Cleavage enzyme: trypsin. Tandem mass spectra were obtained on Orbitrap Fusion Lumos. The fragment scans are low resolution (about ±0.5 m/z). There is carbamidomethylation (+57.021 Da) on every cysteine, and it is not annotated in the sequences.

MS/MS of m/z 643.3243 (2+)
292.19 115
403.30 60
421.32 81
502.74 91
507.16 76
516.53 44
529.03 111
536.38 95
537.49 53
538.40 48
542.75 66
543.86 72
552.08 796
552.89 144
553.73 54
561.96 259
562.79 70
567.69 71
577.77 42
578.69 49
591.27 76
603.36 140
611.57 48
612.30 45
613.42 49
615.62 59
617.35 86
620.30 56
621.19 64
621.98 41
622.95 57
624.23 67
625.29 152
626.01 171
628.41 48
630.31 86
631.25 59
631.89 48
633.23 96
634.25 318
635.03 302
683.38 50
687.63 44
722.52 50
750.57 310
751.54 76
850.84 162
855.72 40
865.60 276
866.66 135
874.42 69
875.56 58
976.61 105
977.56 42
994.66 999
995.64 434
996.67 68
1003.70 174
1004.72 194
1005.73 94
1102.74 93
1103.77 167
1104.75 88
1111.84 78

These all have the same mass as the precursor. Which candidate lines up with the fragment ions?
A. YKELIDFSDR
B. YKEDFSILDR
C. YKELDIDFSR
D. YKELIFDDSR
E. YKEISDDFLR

Answer: B (YKEDFSILDR).

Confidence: very high, 99%
Assigned peaks:
292.19	b2
421.32	b3
516.53	y4
536.38	b4
561.96	y9(2+)
603.36	y5
634.25	precursor-H2O(2+)
683.38	b5
750.57	y6
751.54	y6 13C
865.60	y7
866.66	y7 13C
976.61	y8-H2O
994.66	y8
995.64	y8 13C
996.67	b8